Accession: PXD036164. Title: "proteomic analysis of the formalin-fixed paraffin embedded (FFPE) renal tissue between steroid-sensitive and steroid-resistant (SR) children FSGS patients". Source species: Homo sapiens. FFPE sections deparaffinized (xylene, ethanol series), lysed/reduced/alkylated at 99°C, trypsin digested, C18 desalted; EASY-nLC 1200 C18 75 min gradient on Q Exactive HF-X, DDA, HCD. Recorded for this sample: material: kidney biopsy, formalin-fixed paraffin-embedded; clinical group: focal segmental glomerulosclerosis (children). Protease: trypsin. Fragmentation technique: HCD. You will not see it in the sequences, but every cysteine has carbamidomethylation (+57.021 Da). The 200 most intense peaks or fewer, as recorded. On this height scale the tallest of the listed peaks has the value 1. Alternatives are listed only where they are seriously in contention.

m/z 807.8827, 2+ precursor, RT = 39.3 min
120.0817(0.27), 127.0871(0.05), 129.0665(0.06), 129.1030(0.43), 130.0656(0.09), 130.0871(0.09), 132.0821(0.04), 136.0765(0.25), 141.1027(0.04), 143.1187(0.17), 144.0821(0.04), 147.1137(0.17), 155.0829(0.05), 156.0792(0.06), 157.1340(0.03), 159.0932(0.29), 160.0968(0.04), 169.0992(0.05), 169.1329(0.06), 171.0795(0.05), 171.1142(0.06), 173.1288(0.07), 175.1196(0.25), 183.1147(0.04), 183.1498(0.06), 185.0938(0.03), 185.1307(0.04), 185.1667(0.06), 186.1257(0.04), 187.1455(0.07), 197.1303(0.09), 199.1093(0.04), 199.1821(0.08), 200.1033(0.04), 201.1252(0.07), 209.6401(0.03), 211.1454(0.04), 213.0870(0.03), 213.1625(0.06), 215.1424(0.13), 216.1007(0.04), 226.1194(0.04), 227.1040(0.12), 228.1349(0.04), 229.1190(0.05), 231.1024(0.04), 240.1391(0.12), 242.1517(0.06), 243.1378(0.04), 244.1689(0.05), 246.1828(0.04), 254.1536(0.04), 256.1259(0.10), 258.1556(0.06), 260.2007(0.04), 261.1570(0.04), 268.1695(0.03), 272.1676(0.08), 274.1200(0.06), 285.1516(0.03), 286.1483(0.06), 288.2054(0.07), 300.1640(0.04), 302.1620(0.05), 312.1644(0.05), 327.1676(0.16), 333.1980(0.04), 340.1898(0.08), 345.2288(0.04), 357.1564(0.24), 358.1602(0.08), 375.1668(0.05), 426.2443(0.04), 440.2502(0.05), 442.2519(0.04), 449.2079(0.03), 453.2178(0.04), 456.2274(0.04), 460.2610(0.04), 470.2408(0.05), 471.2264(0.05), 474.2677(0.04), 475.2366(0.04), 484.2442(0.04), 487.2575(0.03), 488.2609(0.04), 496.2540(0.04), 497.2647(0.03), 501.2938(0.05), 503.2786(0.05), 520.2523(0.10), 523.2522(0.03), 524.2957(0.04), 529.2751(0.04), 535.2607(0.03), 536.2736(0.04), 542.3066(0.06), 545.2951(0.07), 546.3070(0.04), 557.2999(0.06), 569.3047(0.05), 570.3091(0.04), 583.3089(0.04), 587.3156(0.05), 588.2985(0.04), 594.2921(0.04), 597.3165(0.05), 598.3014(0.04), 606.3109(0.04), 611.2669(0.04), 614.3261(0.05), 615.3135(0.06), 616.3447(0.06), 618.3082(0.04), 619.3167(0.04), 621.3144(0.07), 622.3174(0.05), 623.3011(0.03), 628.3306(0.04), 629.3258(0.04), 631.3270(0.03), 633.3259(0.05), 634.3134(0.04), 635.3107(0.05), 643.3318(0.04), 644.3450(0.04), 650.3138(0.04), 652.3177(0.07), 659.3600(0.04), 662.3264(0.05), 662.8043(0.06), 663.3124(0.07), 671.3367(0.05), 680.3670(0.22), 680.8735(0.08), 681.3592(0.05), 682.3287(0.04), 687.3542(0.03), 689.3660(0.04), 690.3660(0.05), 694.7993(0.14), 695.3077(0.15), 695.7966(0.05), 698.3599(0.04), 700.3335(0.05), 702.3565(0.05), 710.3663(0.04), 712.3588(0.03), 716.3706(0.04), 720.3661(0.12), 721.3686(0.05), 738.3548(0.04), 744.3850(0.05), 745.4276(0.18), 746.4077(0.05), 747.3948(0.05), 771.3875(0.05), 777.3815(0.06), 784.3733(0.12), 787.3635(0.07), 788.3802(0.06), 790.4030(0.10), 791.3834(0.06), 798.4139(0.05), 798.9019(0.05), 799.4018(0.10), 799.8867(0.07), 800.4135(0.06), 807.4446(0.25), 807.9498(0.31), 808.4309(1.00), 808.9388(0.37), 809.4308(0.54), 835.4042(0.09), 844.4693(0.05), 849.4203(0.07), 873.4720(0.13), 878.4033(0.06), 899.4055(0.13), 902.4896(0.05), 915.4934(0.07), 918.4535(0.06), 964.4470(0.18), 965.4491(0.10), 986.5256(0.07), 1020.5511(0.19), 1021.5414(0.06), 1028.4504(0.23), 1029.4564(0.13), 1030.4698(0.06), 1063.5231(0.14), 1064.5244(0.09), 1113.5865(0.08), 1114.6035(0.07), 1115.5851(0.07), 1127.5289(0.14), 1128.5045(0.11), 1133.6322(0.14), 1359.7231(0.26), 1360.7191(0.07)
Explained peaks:
y1 175.12
y2 288.21
y5 621.31
y6 784.37
y7 899.41
y8 1028.45
y9 1127.53
y11++ 671.34
b2 274.12
b3 375.17
b4 488.26
b5 587.32
b6 716.37
y7-CH4SO 835.40
y8-CH4SO 964.45
y11-H2O++ 662.33
y11-NH3++ 662.80
b3-H2O 357.16
b4-H2O 470.24
b5-H2O 569.30
b6-H2O 698.36
a4 460.26
imm. Y 136.08
imm. W 159.09
imm. W M+1 160.10
b3-H2O M+1 358.16
y5 M+1 622.32
y8-CH4SO M+1 965.45
y8 M+1 1029.46
Top hit: WSTLVEDYGM[Oxidation]ELR (prob. 0.99)
Modified residues: oxidation on M10 | Calculated monoisotopic mass: 1613.7396 Da | Matched intensity: 19% | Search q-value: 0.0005 | Taxon: Homo sapiens | Neutral mass: 1613.751 Da | Stretches of unproven order: W1-S2, G9-E11